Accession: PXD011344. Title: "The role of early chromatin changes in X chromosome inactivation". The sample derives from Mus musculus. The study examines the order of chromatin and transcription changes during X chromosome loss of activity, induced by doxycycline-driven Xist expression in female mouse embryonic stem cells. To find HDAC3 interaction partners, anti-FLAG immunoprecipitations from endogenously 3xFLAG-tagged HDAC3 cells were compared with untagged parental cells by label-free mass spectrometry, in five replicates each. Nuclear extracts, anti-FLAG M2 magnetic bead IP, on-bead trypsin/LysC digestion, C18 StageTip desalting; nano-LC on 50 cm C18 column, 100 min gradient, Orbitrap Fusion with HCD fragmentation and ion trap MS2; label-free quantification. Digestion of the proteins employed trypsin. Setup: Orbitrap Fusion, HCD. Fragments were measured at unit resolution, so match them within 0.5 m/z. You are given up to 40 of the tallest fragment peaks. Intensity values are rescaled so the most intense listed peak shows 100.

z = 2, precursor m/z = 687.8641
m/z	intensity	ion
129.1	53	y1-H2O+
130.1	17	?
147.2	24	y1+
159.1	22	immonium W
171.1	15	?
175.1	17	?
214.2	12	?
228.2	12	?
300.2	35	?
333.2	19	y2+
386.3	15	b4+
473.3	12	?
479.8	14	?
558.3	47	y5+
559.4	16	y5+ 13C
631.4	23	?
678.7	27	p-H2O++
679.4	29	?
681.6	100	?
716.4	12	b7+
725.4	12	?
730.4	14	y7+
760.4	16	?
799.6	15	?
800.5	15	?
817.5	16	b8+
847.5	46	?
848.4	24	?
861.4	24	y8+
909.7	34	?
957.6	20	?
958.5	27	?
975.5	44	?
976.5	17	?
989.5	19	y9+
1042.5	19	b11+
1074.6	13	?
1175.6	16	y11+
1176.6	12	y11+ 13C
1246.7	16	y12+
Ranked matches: {"KASVQMATPGAWK": 0.99}
PTMs: none
Chemical formula: C61H99N17O17S
Calculated monoisotopic mass: 1373.7126 Da
Mass error: +0.8 ppm
Intensity explained: 40%
Bonds covered: 9 of 12
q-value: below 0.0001
Measured neutral mass: 1373.714 Da
Order taken from the database: S3-V4, P9-A11